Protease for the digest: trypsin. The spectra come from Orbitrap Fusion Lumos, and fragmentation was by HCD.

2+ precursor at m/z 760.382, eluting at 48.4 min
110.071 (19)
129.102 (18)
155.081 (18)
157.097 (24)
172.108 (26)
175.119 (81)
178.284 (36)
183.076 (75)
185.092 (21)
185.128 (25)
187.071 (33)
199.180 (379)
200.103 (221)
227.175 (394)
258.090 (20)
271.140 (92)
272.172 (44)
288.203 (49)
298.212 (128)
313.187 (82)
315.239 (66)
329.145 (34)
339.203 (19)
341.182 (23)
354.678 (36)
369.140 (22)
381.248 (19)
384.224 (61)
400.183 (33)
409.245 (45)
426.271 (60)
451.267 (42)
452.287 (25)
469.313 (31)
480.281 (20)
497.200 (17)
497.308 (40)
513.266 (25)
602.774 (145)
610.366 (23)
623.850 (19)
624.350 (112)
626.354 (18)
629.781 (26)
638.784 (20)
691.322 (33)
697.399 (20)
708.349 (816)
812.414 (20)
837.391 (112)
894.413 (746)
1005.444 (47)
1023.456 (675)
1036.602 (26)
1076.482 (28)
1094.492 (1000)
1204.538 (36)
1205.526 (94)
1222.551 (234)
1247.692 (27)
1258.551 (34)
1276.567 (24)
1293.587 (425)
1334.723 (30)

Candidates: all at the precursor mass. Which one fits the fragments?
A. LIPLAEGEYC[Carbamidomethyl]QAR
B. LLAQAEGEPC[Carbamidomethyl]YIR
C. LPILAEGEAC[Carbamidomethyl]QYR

Option B.

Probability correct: 99%
Ions assigned: 172.108 internal-AQ-CO, 175.119 y_1, 185.128 internal-LA, 187.071 internal-EG, 199.180 a_2, 200.103 internal-AQ, 227.175 b_2, 258.090 internal-PC[Carbamidomethyl], 271.140 internal-AQA, 288.203 y_2, 298.212 b_3, 313.187 internal-LAQ, 329.145 internal-QAE, 384.224 internal-LAQA, 400.183 internal-AQAE, 409.245 b_4-NH3, 426.271 b_4, 451.267 y_3, 469.313 a_5, 480.281 b_5-NH3, 497.308 b_5, 602.774 y_10-H2O^2, 626.354 b_6, 638.784 y_11-NH3^2, 691.322 y_5-NH3, 708.349 y_5, 812.414 b_8, 837.391 y_6, 894.413 y_7, 1005.444 y_8-H2O, 1023.456 y_8, 1076.482 y_9-H2O, 1094.492 y_9, 1204.538 y_10-H2O, 1205.526 y_10-NH3, 1222.551 y_10, 1276.567 y_11-NH3, 1293.587 y_11